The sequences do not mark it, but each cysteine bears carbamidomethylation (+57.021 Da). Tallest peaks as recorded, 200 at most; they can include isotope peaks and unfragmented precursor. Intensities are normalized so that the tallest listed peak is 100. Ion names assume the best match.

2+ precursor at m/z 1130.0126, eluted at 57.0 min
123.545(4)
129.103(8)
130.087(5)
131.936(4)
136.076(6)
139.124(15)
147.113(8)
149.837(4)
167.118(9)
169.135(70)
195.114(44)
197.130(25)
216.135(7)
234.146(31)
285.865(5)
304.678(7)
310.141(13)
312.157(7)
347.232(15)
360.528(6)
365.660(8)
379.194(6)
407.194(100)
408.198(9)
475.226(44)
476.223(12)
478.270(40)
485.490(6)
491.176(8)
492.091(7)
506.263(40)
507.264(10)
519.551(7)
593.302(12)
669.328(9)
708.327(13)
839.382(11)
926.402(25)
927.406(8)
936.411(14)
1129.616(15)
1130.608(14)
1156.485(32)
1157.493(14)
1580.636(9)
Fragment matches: 147.11 y1 +K, 234.15 y2 +S, 347.23 y3 +L, 478.27 y4 +M, 593.30 y5 +D, 708.33 y6 +D, 839.38 y7 +M, 926.40 y8 +S, 1156.49 y10 +TE, 129.10 y1-H2O, 130.09 y1-NH3, 216.14 y2-H2O, 195.11 b2-H2O, 310.14 b3-H2O, 407.19 b4-H2O, 506.26 b5-H2O, 669.33 b6-H2O, 169.14 internal-PV-CO, 197.13 internal-PV, 312.16 internal-DPV, 136.08 Imm-Y, 408.20 b4-H2O M+1, 507.26 b5-H2O M+1, 927.41 y8 M+1, 1157.49 y10 M+1
Peptide: [Acetyl]-LGDPVYDSTITESMDDMLSK - 90%
PTMs: acetylation on the N-terminus | Calculated mass: 2257.9970 Da | Explained intensity: 73% | Protein match: Glutathione hydrolase 7 (GGT7, Q9UJ14) | Location: 422-441 | Taxon: Homo sapiens | Order not shown by the fragments: L1-I10, T11-E12

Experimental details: The origin of the sample is Homo sapiens. Proteins were digested with trypsin. The technique used to fragment the peptides was HCD.